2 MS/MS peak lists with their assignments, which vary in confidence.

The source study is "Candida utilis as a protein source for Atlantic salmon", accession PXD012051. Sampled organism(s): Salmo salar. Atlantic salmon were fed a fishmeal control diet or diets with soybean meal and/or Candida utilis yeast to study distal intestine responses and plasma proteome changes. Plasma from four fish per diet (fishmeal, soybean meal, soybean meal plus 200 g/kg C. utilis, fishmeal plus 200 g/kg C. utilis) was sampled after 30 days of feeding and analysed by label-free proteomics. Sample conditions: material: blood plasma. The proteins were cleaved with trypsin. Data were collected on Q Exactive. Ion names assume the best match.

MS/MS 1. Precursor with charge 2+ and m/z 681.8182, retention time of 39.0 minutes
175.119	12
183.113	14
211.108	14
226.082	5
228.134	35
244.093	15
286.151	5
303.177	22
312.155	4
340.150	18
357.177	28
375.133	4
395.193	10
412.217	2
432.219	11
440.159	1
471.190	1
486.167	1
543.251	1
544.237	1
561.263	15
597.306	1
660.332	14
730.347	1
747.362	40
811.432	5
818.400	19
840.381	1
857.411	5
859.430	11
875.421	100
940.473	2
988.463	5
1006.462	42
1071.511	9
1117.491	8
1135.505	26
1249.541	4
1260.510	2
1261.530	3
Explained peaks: y1 +R = 175.119, y2 +Q = 303.177, y3 +E = 432.219, y4 +E = 561.263, y5 +V = 660.332, y6 +S = 747.362, y7 +A = 818.400, y8 +G = 875.421, y9 +M = 1006.462, y10 +E = 1135.505, y11 +N = 1249.541, b2 +LN = 228.134, b3 +E = 357.177, y2-NH3 = 286.151, y4-H2O = 543.251, y4-NH3 = 544.237, y8-H2O = 857.411, y10-H2O = 1117.491, b2-NH3 = 211.108, b3-NH3 = 340.150, b4-NH3 = 471.190, int(NE-H2O) = 226.082, int(NE) = 244.093, int(NEM) = 375.133
Putative peptide: LNEMGASVEEQR 75%

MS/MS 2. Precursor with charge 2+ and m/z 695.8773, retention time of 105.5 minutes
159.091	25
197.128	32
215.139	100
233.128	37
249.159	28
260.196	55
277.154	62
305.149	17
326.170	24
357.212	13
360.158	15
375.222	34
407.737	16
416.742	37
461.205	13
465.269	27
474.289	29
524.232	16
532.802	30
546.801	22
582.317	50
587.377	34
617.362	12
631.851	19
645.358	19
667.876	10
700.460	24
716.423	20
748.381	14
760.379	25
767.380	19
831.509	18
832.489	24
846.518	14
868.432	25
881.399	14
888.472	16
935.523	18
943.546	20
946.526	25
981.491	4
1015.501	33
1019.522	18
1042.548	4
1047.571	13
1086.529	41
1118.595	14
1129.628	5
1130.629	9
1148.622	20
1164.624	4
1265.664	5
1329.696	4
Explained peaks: y2 +LK = 260.196, y3 +D = 375.222, y4 +V = 474.289, y5 +I = 587.377, y6 +I = 700.460, y7 +M = 831.509, y8 +N(deam) = 946.526, y9 +T = 1047.571, y10 +T = 1148.622, y3-H2O = 357.212, y7-NH3(2+) = 407.737, b3-H2O = 326.170, a2 = 215.139, int(N(deam)MI) = 360.158, int(TN(deam)MI) = 461.205
Putative peptide: ELTTN(deam)MIIVDLK 50%; ELTTN(deam)MILVDLK 50%
These differ only by I and L, which have the same mass.